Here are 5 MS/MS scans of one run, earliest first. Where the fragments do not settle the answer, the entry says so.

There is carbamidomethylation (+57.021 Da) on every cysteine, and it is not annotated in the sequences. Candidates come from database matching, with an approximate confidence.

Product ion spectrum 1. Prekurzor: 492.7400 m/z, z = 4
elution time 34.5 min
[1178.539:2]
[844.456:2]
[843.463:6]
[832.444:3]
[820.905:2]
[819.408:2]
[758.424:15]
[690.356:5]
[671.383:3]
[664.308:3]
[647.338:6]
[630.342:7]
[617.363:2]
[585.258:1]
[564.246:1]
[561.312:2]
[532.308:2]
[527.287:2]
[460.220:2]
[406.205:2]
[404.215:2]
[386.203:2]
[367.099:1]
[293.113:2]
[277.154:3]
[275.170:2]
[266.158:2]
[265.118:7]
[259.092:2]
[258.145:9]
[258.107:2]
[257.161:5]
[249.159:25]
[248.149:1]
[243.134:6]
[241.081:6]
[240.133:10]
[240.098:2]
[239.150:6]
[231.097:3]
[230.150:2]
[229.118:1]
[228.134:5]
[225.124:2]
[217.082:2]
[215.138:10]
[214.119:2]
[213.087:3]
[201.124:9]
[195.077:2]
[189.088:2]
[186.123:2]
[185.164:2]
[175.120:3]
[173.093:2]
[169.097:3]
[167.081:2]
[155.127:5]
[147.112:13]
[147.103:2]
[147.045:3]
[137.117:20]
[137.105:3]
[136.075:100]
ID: YLEEQKTEN(deam)GKDKEQK
Conf.: 0.70
Alternatives: YLEEQ(deam)KTENGKDKEQK (confidence 0.10); YLEEQKTENGKDKEQK isolated at M+1 (confidence 0.05)
Peaks accounted for (best match):
* 136.075 = Imm-Y
* 147.112 = y1
* 186.123 = internal-GK
* 213.087 = internal-TE-18
* 215.138 = internal-LE-28
* 225.124 = internal-LE-18
* 230.150 = internal-KT
* 231.097 = internal-TE
* 240.098 = internal-EQ-18
* 241.081 = internal-EE-18
* 243.134 = internal-LE
* 249.159 = a2
* 257.161 = y2-18
* 258.107 = internal-EQ
* 258.145 = y2-17
* 259.092 = internal-EE
* 275.170 = y2
* 277.154 = b2
* 386.203 = y3-18
* 404.215 = y3
* 406.205 = b3
* 532.308 = y4
* 647.338 = y5
* 832.444 = y7

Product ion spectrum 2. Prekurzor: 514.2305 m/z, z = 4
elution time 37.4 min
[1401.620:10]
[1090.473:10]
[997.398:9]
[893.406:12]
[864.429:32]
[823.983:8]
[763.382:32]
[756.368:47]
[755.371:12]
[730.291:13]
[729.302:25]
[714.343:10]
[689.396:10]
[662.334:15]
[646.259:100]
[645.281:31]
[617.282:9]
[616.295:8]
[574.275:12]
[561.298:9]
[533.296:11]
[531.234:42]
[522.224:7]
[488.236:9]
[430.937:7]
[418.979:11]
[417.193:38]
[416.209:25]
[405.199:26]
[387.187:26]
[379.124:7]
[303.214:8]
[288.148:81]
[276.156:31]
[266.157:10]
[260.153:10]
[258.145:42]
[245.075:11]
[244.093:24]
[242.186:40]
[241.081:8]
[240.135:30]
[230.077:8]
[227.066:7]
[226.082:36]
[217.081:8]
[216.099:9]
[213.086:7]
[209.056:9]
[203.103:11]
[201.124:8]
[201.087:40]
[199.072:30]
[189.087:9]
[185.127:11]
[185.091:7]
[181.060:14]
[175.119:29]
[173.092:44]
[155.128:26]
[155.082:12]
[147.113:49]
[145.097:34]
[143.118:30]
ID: RMQN(deam)DTAENETTEKEEK
Conf.: 0.60
Alternatives: RMQ(deam)NDTAENETTEKEEK (confidence 0.40)
The site of the modification is ambiguous.
Peaks accounted for (best match):
* 145.097 = internal-TA-28
* 147.113 = y1
* 155.082 = internal-TA-18
* 173.092 = internal-TA
* 189.087 = internal-DT-28
* 199.072 = internal-DT-18
* 201.087 = internal-AE
* 203.103 = y3^2+
* 216.099 = internal-QN(deam)-28
* 217.081 = internal-DT
* 244.093 = internal-QN(deam)
* 258.145 = y2-18
* 260.153 = a2
* 276.156 = y2
* 288.148 = b2
* 387.187 = y3-18
* 405.199 = y3
* 416.209 = b3
* 488.236 = y8-18^2+
* 531.234 = b4
* 533.296 = y4
* 646.259 = b5
* 662.334 = y5
* 729.302 = b6-18
* 763.382 = y6
* 864.429 = y7

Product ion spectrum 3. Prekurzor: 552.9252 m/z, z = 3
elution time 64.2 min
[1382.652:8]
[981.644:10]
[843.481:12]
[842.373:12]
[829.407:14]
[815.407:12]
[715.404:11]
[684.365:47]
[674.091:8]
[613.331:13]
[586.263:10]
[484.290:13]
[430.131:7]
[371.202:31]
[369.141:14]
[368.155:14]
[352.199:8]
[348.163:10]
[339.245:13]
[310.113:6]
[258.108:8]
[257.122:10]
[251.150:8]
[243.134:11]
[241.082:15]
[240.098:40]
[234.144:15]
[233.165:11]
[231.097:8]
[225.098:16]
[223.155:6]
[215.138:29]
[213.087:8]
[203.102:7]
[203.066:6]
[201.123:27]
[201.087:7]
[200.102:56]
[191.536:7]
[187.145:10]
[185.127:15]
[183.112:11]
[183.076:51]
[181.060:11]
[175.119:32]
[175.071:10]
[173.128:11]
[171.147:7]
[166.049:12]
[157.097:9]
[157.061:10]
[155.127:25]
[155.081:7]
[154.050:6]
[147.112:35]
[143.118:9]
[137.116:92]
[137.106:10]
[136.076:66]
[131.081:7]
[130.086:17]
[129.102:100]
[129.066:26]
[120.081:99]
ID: AQEQQ(deam)QQMAELHSK
Conf.: 0.30
Alternatives: AQEQQQ(deam)QMAELHSK (confidence 0.30); AQEQ(deam)QQQMAELHSK (confidence 0.25); AQEQQQQ(deam)MAELHSK (confidence 0.15)
The site of the modification is ambiguous.
Peaks accounted for (best match):
* 129.102 = y1-18
* 130.086 = y1-17
* 147.112 = y1
* 183.076 = b2-17
* 200.102 = b2
* 234.144 = y2
* 371.202 = y3
* 484.290 = y4
* 613.331 = y5
* 684.365 = y6
* 815.407 = y7
* 842.373 = b7

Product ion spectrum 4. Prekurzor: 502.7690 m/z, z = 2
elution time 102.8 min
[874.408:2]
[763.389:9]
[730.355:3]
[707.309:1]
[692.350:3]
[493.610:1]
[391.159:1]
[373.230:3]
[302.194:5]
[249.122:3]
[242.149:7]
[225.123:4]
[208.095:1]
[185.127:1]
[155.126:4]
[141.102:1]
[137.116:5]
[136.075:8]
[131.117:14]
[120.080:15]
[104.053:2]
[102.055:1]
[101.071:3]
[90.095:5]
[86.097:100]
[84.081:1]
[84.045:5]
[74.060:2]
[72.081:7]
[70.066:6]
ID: LQATSISQ(deam)R
Conf.: 0.75
Peaks accounted for:
* 74.060 = Imm-T
* 84.045 = Imm-Q-17
* 86.097 = Imm-L/I
* 101.071 = Imm-Q
* 225.123 = b2-17
* 242.149 = b2
* 692.350 = y6
* 763.389 = y7

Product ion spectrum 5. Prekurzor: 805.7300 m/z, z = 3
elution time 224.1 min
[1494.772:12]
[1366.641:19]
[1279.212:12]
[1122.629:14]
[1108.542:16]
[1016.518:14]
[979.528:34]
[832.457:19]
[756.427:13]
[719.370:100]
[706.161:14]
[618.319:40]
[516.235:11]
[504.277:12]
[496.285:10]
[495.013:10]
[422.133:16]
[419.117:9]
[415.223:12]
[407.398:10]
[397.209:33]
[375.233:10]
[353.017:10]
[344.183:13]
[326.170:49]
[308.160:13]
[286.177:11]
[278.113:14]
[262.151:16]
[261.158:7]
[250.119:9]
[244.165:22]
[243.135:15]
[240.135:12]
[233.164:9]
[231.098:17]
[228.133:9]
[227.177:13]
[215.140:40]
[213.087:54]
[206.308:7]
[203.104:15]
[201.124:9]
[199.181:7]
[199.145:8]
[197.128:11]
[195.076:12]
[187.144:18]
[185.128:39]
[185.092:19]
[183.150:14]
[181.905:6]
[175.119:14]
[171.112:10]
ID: ETLAVNYEKEEEFLTNELSR isolated at M+1
Conf.: 0.90
Chemical formula: C105H164N26O39 | Matched intensity: 71%
Peaks accounted for:
* 171.112 = internal-AV
* 175.119 = y1
* 185.128 = internal-LA
* 187.144 = internal-TL-28
* 197.128 = internal-TL-18
* 201.124 = internal-LS
* 203.104 = a2
* 213.087 = b2-18
* 215.140 = internal-TL
* 231.098 = b2
* 243.135 = internal-EL
* 250.119 = internal-NY-28
* 262.151 = y2
* 278.113 = internal-NY
* 286.177 = internal-TLA
* 326.170 = b3-18
* 344.183 = b3
* 375.233 = y3
* 397.209 = b4-18
* 415.223 = b4
* 496.285 = b5-18
* 504.277 = y4
* 516.235 = internal-EKEE
* 618.319 = y5
* 719.370 = y6
* 832.457 = y7
* 979.528 = y8
* 1108.542 = y9
* 1366.641 = y11
* 1494.772 = y12

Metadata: organism=Homo sapiens. The sample: method: SILAC spike-in standard, Q Exactive LC-MS/MS. Enzyme: trypsin. Ion dissociation was performed by HCD.